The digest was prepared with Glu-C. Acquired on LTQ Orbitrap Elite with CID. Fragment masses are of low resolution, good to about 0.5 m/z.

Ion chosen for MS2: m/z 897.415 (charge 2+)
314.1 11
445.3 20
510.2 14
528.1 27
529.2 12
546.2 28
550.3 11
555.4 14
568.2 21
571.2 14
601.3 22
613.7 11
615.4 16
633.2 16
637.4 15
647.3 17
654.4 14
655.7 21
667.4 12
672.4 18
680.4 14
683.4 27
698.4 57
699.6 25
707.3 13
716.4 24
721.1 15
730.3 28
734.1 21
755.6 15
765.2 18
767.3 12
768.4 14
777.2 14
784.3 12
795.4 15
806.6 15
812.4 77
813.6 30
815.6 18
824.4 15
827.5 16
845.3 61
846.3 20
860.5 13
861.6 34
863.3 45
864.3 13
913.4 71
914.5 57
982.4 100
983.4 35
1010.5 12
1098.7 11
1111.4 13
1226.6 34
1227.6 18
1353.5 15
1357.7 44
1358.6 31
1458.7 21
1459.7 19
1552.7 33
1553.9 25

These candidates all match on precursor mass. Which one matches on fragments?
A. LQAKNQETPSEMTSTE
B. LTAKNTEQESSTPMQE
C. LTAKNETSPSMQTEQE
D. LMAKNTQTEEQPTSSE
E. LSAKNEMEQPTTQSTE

LQAKNQETPSEMTSTE, listed as A.

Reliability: 99%
Fragment assignments: 982.4 = y9+; 812.4 = b7+; 913.4 = b8+; 1357.7 = b12+; 983.4 = y9+ isotope; 1226.6 = b11+; 1552.7 = y14+; 1358.6 = b12+ isotope; 683.4 = b6+; 1553.9 = y14+ isotope; 1458.7 = b13+; 568.2 = y5+; 1459.7 = b13+ isotope; 1227.6 = b11+ isotope; 795.4 = b7-NH3+; 1353.5 = y12+; 555.4 = b5+; 1111.4 = y10+; 784.3 = y7+; 1010.5 = b9+; 550.3 = y5-H2O+